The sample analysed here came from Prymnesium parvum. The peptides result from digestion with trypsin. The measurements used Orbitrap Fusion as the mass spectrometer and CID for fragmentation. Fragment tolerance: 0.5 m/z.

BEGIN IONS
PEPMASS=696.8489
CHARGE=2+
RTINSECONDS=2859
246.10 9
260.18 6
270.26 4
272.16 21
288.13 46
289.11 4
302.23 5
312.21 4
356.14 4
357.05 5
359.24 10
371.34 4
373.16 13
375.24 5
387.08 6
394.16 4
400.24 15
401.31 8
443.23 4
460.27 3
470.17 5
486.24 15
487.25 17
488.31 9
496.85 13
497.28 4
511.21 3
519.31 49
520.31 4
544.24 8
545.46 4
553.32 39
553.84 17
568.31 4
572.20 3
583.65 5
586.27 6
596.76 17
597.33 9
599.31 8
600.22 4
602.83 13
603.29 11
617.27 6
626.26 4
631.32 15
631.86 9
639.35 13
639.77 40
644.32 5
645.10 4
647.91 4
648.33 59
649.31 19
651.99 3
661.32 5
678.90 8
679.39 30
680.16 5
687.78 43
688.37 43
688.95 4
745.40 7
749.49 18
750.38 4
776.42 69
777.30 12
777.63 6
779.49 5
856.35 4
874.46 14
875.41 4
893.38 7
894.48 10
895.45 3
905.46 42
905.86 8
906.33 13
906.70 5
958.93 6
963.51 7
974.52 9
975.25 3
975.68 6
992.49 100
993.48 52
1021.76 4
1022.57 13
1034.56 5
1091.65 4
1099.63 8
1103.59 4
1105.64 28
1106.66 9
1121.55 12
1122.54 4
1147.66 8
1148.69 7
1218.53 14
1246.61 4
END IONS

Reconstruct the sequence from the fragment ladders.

The precursor, m/z 696.8489 with charge state 2+, has neutral mass 1391.683 Da.

Start at 19.018 (water plus a proton) and follow the y series from the C-terminus:
y2 246.10: +227.08 = a gap that could be A + R, or K/Q + V, or L/I + N
y3 359.24: +113.14 = L/I
y4 519.31: +160.07 = C(+57.02)
y5 648.33: +129.02 = E
y6 776.42: +128.09 = K/Q
y7 905.46: +129.04 = E
y8 992.49: +87.03 = S
y9 1105.64: +113.15 = L/I
Intact peptide (MH+) less the final y ion: 287.05 = a gap that could be M + R, or T + W

b series, read from the N-terminus, starting from a proton (1.007):
b ion 288.13: +287.12 = a gap that could be M + R, or T + W
b ion 488.31: +200.18 = a gap that could be A + E, or L/I + S, or T + V
b ion 617.27: +128.96 = E
b ion 745.40: +128.13 = K/Q
b ion 874.46: +129.06 = E
b ion 1034.56: +160.10 = C(+57.02)
b ion 1147.66: +113.10 = L/I
b ion 1218.53: +70.87 = A
Last b ion to MH+ minus water: 156.15 = R

What the steps support is <287.12>LSE(K/Q)EC(cam)LAR; they leave the rest open. L stands for leucine or isoleucine, which have the same mass.

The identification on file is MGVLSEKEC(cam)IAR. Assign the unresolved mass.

Gap 287.12 -> MGV (287.130)
The peptide's calculated mass is 1391.690 Da.

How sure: confident
Peak labels:
  246.10 y2
  260.18 a3
  270.26 b3-H2O
  288.13 b3
  359.24 y3
  373.16 a4 or b7^2
  460.27 a5
  470.17 b5-H2O
  488.31 b5
  496.85 y8^2
  519.31 y4
  520.31 y4+i
  553.32 y9^2
  599.31 b6-H2O
  600.22 b6-H2O+i
  602.83 y10^2
  617.27 b6
  631.32 y5-NH3 or y11^2
  648.33 y5
  649.31 y5+i
  687.78 p-H2O^2
  745.40 b7
  776.42 y6
  777.30 y6+i
  856.35 b8-H2O
  874.46 b8
  875.41 b8+i
  905.46 y7
  974.52 y8-H2O
  992.49 y8
  993.48 y8+i
  1034.56 b9
  1105.64 y9
  1106.66 y9+i
  1147.66 b10
  1148.69 b10+i
  1218.53 b11